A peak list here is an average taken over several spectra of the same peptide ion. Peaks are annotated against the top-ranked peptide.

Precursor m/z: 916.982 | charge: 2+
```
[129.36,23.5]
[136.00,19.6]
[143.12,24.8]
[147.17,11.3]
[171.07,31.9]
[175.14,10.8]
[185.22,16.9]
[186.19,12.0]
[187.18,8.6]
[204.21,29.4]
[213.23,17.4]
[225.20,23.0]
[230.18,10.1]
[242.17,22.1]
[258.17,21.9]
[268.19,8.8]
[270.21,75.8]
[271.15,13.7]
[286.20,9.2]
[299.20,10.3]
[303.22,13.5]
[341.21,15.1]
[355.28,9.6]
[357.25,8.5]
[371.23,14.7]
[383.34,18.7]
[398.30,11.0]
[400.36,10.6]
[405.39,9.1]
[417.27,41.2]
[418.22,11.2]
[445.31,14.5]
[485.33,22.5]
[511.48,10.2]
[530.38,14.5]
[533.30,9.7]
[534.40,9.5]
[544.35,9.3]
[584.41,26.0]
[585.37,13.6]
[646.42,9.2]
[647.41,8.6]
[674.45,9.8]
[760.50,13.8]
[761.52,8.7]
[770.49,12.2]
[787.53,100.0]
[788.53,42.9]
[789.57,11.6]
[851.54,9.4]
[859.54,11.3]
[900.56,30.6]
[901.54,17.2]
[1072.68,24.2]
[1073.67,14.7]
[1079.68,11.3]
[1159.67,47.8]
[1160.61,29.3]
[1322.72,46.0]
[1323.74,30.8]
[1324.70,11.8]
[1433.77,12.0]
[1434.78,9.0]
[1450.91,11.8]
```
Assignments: 136.00: imm Y | 143.12: a2 | 147.17: y1 | 171.07: b2 | 204.21: y2 | 242.17: a3 | 270.21: b3 | 286.20: y3-NH3 | 303.22: y3 | 355.28: a4 | 383.34: b4 | 400.36: y4-NH3 | 417.27: y4 | 418.22: y4 M+1 | 511.48: b5 | 530.38: y5 | 646.42: a6 | 674.45: b6 | 761.52: b7 | 770.49: y7-NH3 | 787.53: y7 | 788.53: y7 M+1 | 900.56: y8 | 901.54: y8 M+1 | 1072.68: y10 | 1073.67: y10 M+1 | 1159.67: y11 | 1160.61: y11 M+1 | 1322.72: y12 | 1323.74: y12 M+1 | 1433.77: y13-NH3 | 1434.78: y13-NH3 M+1 | 1450.91: y13
Best match: GIVLQYSGDLPC[Carbamidomethyl]INVGK
How sure: 0.99
Close rivals: none in contention
PTMs: carbamidomethylation on C12
Molecular formula: C81H133N21O25S
Theoretical neutral mass: 1831.9502 Da
Explained intensity: 66%
Bonds covered: 13 of 16
Order taken from the database: G1-I2, G8-D9, P11-C12

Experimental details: Sample species: Zea mays. Precursors were fragmented using HCD. Low-resolution MS/MS; allow 0.5 m/z on fragment masses.